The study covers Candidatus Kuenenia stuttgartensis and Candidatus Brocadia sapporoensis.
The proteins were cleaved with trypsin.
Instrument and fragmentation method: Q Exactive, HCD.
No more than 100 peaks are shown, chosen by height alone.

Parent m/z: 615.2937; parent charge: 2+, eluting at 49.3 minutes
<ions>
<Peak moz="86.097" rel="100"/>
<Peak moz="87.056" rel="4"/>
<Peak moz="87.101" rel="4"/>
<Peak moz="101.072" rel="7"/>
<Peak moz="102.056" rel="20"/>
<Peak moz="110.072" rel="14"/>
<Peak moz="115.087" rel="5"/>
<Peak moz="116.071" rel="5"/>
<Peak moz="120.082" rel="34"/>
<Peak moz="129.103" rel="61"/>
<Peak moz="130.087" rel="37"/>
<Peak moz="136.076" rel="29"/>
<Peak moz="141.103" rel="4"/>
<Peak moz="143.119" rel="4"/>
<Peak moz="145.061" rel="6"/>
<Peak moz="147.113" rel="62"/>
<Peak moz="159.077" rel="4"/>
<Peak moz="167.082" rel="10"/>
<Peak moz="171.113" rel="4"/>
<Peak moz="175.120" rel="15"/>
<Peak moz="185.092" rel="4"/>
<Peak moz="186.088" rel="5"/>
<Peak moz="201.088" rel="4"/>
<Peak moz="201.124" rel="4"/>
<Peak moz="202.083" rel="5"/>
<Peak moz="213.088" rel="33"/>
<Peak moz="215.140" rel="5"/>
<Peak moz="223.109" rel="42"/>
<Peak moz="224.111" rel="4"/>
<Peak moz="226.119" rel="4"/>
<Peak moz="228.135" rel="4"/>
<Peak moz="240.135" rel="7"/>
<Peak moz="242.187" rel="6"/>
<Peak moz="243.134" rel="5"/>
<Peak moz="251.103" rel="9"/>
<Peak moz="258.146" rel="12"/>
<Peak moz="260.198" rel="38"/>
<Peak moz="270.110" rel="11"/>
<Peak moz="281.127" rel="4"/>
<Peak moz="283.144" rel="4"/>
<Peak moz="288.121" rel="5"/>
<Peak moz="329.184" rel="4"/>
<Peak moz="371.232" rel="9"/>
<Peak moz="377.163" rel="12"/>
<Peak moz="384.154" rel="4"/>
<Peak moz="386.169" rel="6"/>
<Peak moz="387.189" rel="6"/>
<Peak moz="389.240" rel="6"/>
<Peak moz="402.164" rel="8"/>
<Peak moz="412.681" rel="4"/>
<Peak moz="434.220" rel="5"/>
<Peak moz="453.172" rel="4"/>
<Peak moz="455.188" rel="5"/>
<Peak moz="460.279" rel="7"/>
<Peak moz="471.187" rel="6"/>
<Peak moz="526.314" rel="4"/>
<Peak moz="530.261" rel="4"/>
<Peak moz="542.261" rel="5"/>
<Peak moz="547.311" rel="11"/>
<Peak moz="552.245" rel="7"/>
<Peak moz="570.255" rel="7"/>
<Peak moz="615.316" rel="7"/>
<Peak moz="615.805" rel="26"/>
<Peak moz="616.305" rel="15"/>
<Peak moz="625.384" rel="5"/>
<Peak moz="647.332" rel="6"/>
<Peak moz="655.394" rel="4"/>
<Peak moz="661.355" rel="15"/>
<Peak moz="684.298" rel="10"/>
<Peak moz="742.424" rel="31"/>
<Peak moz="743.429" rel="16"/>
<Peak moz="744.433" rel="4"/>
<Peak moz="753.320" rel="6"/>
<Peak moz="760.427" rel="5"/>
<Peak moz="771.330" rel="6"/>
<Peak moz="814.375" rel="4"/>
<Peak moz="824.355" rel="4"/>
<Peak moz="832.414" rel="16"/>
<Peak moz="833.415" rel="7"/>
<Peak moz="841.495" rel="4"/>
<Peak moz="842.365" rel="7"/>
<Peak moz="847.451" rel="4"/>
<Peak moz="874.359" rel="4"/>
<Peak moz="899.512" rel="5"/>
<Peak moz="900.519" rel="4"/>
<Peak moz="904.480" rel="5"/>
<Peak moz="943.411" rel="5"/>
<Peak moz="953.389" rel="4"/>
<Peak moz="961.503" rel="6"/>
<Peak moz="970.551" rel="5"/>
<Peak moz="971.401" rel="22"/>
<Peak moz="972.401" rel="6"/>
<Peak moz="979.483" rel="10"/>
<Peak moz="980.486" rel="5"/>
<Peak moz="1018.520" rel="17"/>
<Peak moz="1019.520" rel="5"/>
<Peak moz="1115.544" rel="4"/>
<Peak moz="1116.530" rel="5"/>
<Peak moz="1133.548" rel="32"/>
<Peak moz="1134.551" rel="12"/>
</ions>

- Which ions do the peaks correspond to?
  y1 175.120, y3 434.220, y5 647.332, y7 832.414, y8 979.483, b2 251.103, a2 223.109, imm N 87.056, imm Q 101.072, imm F 120.082, imm Y 136.076, a2 M+1 224.111, y7 M+1 833.415, y8 M+1 980.486

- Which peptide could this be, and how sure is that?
  SYFGQNVQMR
Estimated confidence: 99%